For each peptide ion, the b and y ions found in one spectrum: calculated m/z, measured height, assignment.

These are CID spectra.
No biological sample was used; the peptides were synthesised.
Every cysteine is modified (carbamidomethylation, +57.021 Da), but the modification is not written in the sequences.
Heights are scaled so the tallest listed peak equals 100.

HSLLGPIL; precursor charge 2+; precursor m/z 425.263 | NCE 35
132.1019;15 y1
245.1860;3 y2
303.1739;21 b6²⁺
338.1823;2 b3
342.2387;5 y3
359.7159;100 b7²⁺
399.2602;11 y4
451.2664;14 b4
508.2878;9 b5
512.3442;2 y5
605.3406;3 b6
718.4246;95 b7

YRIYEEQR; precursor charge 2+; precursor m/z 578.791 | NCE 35
175.1190;5 y1
303.1775;88 y2
320.1717;11 b2
427.7058;1 b6²⁺
432.2201;21 y3
433.2558;7 b3
491.7351;2 b7²⁺
497.2592;4 y7²⁺
561.2627;17 y4
596.3191;7 b4
724.3260;21 y5
725.3617;44 b5
837.4101;36 y6
854.4043;100 b6
982.4629;17 b7

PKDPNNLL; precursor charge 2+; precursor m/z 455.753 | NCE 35
226.1550;14 b2
245.1860;9 y2
333.6639;4 b6²⁺
341.1819;12 b3
359.2289;19 y3
390.2060;100 b7²⁺
438.2347;16 b4
552.2776;9 b5
570.3246;11 y5
666.3206;18 b6
685.3515;16 y6
779.4046;12 b7
813.4465;5 y7

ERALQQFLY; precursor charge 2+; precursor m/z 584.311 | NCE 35
182.0812;5 y1
286.1510;2 b2
295.1652;7 y2
437.2325;17 b7²⁺
442.2336;4 y3
470.2722;4 b4
493.7745;100 b8²⁺
570.2922;6 y4
598.3307;7 b5
698.3508;3 y5
726.3893;7 b6
873.4577;18 b7
882.4720;2 y7
986.5418;20 b8

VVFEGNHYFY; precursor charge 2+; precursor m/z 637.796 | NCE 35
182.0812;9 y1
199.1441;14 b2
329.1496;18 y2
346.2125;7 b3
473.7245;13 b8²⁺
475.2551;12 b4
492.2129;3 y3
532.2766;4 b5
538.7272;100 y8²⁺
547.2587;57 b9²⁺
588.2615;4 y9²⁺
629.2719;12 y4
743.3148;5 y5
783.3784;7 b7
800.3362;31 y6
929.3788;18 y7
946.4418;37 b8
1076.4473;84 y8
1093.5101;91 b9
1175.5156;2 y9

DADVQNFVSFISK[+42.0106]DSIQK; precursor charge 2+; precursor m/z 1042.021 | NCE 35
302.0983;2 b3
388.2554;2 y3
401.1667;4 b4
475.2875;8 y4
529.2253;3 b5
590.3144;15 y5
643.2682;3 b6
760.4199;15 y6
790.3366;14 b7
841.9410;11 y14²⁺
847.4520;94 y7
848.3967;43 b15²⁺
889.4050;29 b8
891.4753;8 y15²⁺
960.5360;34 y8
976.4371;8 b9
1107.6045;27 y9
1123.5055;8 b10
1194.6365;100 y10
1236.5895;31 b11
1293.7048;37 y11
1323.6216;5 b12
1440.7733;12 y12
1493.7271;5 b13
1554.8163;13 y13
1608.7540;4 b14
1682.8748;6 y14
1695.7860;2 b15
1808.8701;2 b16
1936.9287;2 b17

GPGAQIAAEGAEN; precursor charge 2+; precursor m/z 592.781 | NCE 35
262.1034;15 y2
283.1401;18 b4
333.1405;5 y3
390.1619;46 y4
411.1987;28 b5
519.2045;74 y5
524.2827;82 b6
595.3198;3 b7
661.2787;64 y7
666.3569;82 b8
774.3629;26 y8
795.3995;100 b9
852.4210;18 b10
902.4214;21 y9
923.4581;64 b11
1052.5007;92 b12

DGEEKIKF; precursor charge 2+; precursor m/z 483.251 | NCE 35
166.0863;16 y1
173.0557;5 b2
294.1812;15 y2
302.0983;8 b3
332.7050;4 y5²⁺
397.2263;4 y6²⁺
400.7111;9 b7²⁺
407.2653;8 y3
425.7371;100 y7²⁺
431.1409;10 b4
535.3602;12 y4
559.2358;10 b5
664.4028;25 y5
672.3199;43 b6
793.4454;4 y6
800.4149;24 b7

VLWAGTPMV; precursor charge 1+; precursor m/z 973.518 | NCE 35
346.1795;12 y3
399.2391;5 b3
447.2272;5 y4
470.2762;16 b4
504.2487;4 y5
527.2977;3 b5
575.2858;9 y6
628.3453;100 b6
725.3981;3 b7
761.3651;32 y7
856.4386;17 b8

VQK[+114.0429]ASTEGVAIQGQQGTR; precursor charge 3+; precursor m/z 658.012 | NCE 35
228.1343;4 b2
276.1666;5 y2
314.6743;3 b5²⁺
333.1881;17 y3
387.6963;11 y7²⁺
429.7194;1 b7²⁺
444.2383;15 y8²⁺
458.2302;3 b8²⁺
461.2467;14 y4
470.2722;9 b3
479.7569;8 y9²⁺
507.7644;9 b9²⁺
529.2911;7 y10²⁺
541.3093;8 b4
543.2829;32 b10²⁺
557.8018;9 y11²⁺
589.3052;13 y5
599.8250;44 b11²⁺
622.3231;7 y12²⁺
628.3413;13 b5
646.3267;100 y6
663.8542;7 b12²⁺
672.8469;2 y13²⁺
692.3650;7 b13²⁺
716.3630;3 y14²⁺
729.3890;5 b6
751.8815;3 y15²⁺
756.3943;24 b14²⁺
774.3853;46 y7
820.4235;24 b15²⁺
848.9343;13 b16²⁺
858.4316;10 b7
872.9504;9 y16²⁺
887.4694;17 y8
899.4581;15 b17²⁺
915.4531;4 b8
958.5065;12 y9
1014.5214;11 b9
1085.5586;13 b10
1198.6426;5 b11